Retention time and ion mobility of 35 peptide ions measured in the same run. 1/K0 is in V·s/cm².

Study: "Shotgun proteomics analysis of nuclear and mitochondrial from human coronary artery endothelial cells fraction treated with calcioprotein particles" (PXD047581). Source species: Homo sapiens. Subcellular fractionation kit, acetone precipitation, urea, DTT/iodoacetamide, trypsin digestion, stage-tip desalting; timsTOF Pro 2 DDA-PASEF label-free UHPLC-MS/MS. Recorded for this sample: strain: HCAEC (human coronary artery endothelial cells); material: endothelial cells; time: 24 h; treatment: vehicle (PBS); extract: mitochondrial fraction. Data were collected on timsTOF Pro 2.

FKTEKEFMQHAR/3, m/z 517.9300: 10.3 min, 1/K0 0.803
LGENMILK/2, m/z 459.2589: 24.4 min, 1/K0 0.812
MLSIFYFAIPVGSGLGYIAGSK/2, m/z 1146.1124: 54.3 min, 1/K0 1.264
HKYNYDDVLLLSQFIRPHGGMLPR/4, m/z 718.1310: 44.3 min, 1/K0 1.029
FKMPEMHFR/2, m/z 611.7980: 25.3 min, 1/K0 0.918
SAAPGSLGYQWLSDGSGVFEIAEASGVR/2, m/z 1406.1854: 51.7 min, 1/K0 1.379
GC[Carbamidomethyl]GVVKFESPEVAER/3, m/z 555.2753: 21.5 min, 1/K0 0.800
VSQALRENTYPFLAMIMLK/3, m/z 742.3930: 51.0 min, 1/K0 0.917
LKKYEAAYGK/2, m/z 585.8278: 8.5 min, 1/K0 0.916
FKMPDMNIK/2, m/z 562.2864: 27.1 min, 1/K0 0.872
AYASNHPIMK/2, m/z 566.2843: 9.4 min, 1/K0 0.894
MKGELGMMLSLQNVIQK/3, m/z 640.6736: 44.3 min, 1/K0 0.845
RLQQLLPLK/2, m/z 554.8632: 25.8 min, 1/K0 0.918
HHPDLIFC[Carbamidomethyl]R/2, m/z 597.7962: 16.6 min, 1/K0 0.897
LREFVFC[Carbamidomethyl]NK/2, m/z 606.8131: 20.8 min, 1/K0 0.912
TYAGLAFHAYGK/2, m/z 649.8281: 22.8 min, 1/K0 0.988
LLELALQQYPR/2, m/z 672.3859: 38.0 min, 1/K0 0.953
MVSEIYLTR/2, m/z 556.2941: 26.2 min, 1/K0 0.869
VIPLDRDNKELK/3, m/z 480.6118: 14.0 min, 1/K0 0.778
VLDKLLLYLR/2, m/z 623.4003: 43.0 min, 1/K0 0.983
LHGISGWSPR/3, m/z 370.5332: 18.3 min, 1/K0 0.701
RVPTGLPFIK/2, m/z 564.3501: 29.8 min, 1/K0 0.882
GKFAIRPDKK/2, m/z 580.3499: 8.4 min, 1/K0 0.881
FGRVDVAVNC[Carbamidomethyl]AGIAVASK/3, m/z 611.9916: 29.8 min, 1/K0 0.828
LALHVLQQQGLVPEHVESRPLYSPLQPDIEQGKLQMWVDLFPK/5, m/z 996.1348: 50.8 min, 1/K0 1.168
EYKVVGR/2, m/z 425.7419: 9.0 min, 1/K0 0.786
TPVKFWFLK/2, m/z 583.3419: 38.9 min, 1/K0 0.913
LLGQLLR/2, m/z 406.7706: 26.7 min, 1/K0 0.779
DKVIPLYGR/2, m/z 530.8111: 20.6 min, 1/K0 0.855
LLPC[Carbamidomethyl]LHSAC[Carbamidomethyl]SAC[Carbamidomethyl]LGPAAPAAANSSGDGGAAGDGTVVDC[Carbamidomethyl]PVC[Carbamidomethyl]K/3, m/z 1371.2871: 35.1 min, 1/K0 1.184
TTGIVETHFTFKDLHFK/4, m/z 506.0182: 33.3 min, 1/K0 0.779
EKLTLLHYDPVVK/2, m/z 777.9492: 28.2 min, 1/K0 1.050
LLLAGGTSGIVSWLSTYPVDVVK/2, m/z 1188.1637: 53.2 min, 1/K0 1.305
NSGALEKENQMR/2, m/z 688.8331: 8.9 min, 1/K0 0.977
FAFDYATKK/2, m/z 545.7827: 19.1 min, 1/K0 0.872